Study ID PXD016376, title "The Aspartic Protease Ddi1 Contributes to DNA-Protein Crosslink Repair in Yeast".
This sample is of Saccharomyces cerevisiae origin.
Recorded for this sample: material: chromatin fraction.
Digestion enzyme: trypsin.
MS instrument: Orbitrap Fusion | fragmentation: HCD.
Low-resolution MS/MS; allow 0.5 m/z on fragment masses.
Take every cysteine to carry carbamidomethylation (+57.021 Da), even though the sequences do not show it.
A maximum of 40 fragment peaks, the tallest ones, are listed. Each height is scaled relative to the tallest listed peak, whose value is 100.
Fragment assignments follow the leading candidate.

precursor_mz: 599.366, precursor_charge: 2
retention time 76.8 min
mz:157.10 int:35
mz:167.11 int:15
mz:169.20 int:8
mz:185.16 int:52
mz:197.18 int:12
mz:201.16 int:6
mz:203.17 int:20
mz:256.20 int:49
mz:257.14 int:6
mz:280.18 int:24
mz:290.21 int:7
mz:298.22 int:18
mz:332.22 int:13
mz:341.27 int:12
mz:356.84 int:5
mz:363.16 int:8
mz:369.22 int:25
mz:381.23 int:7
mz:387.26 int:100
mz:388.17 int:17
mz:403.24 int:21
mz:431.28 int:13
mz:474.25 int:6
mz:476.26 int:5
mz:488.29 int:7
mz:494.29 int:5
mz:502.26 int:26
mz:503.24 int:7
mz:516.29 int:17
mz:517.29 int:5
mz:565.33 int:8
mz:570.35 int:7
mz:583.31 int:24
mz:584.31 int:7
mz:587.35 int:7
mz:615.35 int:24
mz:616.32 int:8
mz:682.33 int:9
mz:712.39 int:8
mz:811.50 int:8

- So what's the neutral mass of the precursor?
  Neutral mass: 1196.717 Da; formula: (m/z − 1.00728) × 2.

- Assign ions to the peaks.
  y2 at 203.17, y3 at 290.21, y4 at 387.26, y6 at 583.31, y7 at 682.33, b2 at 185.16, b3 at 256.20, b4 at 369.22, b5 at 516.29, b6 at 615.35, b7 at 712.39, y6-H2O at 565.33, b2-H2O at 167.11, a2 at 157.10, a4 at 341.27, a5 at 488.29, a6 at 587.35, y4 iso1 at 388.17, b5 iso1 at 517.29, y6 iso1 at 584.31, b6 iso1 at 616.32

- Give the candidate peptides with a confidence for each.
  ALAIFVPVPSLA
Probability correct: 0.99